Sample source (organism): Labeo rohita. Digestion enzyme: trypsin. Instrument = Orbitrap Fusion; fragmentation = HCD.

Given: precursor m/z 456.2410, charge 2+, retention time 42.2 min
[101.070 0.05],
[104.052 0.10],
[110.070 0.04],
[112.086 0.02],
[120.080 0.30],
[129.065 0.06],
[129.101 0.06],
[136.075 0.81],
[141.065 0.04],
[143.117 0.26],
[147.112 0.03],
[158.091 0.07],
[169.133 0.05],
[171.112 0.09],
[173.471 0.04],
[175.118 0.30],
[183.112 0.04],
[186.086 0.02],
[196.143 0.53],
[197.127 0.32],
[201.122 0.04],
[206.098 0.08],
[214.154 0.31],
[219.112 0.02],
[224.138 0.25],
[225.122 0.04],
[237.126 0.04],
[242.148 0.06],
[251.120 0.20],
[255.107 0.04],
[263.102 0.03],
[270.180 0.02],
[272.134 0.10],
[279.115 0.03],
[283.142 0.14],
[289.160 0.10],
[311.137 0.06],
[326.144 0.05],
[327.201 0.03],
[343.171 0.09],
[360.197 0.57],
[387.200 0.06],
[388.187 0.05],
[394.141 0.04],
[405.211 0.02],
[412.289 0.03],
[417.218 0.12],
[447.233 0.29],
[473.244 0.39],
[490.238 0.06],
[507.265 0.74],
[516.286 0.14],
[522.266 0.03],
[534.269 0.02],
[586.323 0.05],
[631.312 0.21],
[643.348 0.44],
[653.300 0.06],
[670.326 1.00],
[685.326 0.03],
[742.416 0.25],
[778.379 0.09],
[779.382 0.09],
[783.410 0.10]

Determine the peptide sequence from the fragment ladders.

For the precursor at m/z 456.2410 in charge state 2+, the neutral mass is 910.467 Da.

The y-ion series, read from the C-terminus, with a start of 19.018 (water plus a proton):
y1 175.118: +156.100 = R
y2 289.160: +114.042 = N
y3 360.197: +71.037 = A
y4 507.265: +147.068 = F
y5 670.326: +163.061 = Y
y6 783.410: +113.084 = L/I
Beyond the last y ion, up to the whole peptide (MH+): 128.06 = Q

The b series is read from the N-terminus and starts from a proton (1.007):
b2 242.148: +241.141 = a mass that would fit L/I + Q
b3 405.211: +163.063 = Y

The peptide assignment is QLYFANR, for which the calculated mass is 910.466 Da. The ladders do not distinguish L from I.

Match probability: 99%
Ion assignments:
* 101.070 = a1
* 112.086 = imm(R-NH3)
* 120.080 = imm(F)
* 136.075 = imm(Y)
* 158.091 = y1-NH3
* 175.118 = y1
* 186.086 = int AN
* 214.154 = a2
* 219.112 = int FA
* 224.138 = b2-H2O
* 225.122 = b2-NH3
* 242.148 = b2
* 272.134 = y2-NH3
* 283.142 = int YF-CO
* 289.160 = y2
* 311.137 = int YF
* 343.171 = y3-NH3
* 360.197 = y3
* 387.200 = b3-H2O
* 388.187 = b3-NH3
* 405.211 = b3
* 447.233 = parent-H2O(2+)
* 490.238 = y4-NH3
* 507.265 = y4
* 534.269 = b4-H2O
* 653.300 = y5-NH3
* 670.326 = y5
* 783.410 = y6